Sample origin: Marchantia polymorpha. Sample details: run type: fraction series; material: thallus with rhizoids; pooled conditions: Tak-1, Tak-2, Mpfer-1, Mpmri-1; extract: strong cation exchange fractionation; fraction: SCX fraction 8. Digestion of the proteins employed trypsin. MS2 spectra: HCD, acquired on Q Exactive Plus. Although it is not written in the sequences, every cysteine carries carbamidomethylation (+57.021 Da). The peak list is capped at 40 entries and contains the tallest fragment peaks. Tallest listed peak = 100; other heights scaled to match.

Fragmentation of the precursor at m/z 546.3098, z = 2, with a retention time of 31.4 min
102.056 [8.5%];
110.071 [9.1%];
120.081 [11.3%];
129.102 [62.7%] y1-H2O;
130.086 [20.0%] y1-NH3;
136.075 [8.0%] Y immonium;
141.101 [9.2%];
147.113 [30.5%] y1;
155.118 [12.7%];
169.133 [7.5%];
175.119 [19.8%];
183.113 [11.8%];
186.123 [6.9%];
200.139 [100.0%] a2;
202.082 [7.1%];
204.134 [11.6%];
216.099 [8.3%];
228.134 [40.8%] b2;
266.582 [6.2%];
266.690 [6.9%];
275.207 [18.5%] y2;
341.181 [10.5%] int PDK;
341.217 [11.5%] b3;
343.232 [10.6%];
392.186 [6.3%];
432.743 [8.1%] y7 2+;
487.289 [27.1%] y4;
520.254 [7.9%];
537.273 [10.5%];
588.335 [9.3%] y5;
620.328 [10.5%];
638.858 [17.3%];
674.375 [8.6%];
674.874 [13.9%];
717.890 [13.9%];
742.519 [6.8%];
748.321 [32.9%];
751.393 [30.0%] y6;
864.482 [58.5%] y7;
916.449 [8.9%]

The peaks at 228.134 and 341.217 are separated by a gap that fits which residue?
Measured gap 113.083 versus residue mass 113.084: a match to leucine or isoleucine (L/I).

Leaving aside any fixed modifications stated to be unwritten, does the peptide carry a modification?
None to report.

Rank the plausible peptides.
NIIYTPDKK [99%]

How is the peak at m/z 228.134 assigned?
Ion b2 is the peak at m/z 228.134: the first 2 residues (NI), charge 1+.

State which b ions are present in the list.
b2 and b3.